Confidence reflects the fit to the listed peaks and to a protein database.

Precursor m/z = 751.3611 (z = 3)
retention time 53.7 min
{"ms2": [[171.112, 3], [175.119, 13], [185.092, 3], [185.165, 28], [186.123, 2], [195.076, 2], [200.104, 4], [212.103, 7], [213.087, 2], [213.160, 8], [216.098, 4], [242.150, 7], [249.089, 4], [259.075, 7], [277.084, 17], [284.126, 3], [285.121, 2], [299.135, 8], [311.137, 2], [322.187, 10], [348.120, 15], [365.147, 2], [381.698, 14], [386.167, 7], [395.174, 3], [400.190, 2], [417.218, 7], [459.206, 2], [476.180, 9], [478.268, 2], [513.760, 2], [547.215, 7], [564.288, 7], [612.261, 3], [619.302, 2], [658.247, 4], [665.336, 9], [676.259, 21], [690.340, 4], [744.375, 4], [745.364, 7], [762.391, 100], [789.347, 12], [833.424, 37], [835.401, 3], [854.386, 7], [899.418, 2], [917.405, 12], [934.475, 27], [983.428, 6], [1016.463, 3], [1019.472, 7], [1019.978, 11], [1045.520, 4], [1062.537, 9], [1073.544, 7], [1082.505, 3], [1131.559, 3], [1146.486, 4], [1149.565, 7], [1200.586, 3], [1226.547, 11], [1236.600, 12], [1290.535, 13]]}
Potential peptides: {"M[Oxidation]EAQAELQVSSQTAPTFNQR": "99%"}
Mods: oxidation on M1
Calculated monoisotopic mass: 2251.0539 Da
Share of listed intensity explained: 69%
Bonds covered: 17 of 19
Organism: Dreissena polymorpha
Observed mass: 2251.061 Da
Labelled peaks:
175.119,y_1
200.104,int(AQ)
213.087,b_2-CH4SO
216.098,int(SQ)
242.150,int(LQ)
249.089,a_2
259.075,b_2-H2O
277.084,b_2
284.126,b_3-CH4SO
348.120,b_3
381.698,y_6++
400.190,y_3-NH3
417.218,y_3
476.180,b_4
547.215,b_5
564.288,y_4
612.261,b_6-CH4SO
658.247,b_6-H2O
665.336,y_5
676.259,b_6
744.375,y_6-H2O
745.364,prec-H2O+++
762.391,y_6
789.347,b_7
833.424,y_7
917.405,b_8
934.475,y_8
1016.463,b_9
1045.520,y_9-NH3
1062.537,y_9
1131.559,y_10-H2O
1149.565,y_10
1236.600,y_11

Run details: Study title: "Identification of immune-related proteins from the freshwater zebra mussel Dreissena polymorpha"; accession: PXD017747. Sample source (organism): Dreissena polymorpha. Protein digestion was performed with trypsin. Note that the instrument was Q Exactive HF.